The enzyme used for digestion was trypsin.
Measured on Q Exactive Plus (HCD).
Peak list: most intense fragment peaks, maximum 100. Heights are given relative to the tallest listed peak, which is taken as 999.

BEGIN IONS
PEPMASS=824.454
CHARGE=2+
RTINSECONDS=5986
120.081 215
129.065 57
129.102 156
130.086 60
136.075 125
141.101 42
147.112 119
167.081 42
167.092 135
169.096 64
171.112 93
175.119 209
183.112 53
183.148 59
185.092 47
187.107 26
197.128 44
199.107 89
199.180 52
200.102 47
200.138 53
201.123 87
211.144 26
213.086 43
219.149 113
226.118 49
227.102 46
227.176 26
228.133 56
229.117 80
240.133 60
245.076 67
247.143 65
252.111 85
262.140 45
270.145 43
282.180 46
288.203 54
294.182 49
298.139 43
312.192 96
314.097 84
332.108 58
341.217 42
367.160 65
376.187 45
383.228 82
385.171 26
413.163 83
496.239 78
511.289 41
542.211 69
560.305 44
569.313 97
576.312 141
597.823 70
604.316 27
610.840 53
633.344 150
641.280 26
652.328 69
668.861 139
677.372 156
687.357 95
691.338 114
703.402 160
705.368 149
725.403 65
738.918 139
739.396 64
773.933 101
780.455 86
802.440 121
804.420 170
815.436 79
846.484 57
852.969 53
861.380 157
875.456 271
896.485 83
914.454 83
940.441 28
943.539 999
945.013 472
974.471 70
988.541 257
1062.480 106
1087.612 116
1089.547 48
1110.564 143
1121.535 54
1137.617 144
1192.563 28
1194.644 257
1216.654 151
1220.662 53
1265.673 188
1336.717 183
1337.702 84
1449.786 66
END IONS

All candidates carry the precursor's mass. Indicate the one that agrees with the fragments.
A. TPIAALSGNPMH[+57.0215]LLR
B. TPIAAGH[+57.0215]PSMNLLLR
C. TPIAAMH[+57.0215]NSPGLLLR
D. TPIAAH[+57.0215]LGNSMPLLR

Choice B (TPIAAGH[+57.0215]PSMNLLLR). Compare the matched b and y ions: 14 for A, 20 for B, 14 for C and 14 for D.

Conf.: probable
Annotation:
175.119: y1
288.203: y2
846.484: y7
943.539: y8
1137.617: y9
569.313: y9^2
1194.644: y10
597.823: y10^2
1265.673: y11
633.344: y11^2
1336.717: y12
668.861: y12^2
1449.786: y13
725.403: y13^2
773.933: y14^2
199.107: b2
312.192: b3
383.228: b4
511.289: b6
705.368: b7
560.305: y9-H2O^2
294.182: b3-H2O
687.357: b7-H2O
171.112: a2
677.372: a7
200.102: internal AAG
282.180: internal PIA
341.217: internal NLL
604.316: internal PIAAGH[+57.0215]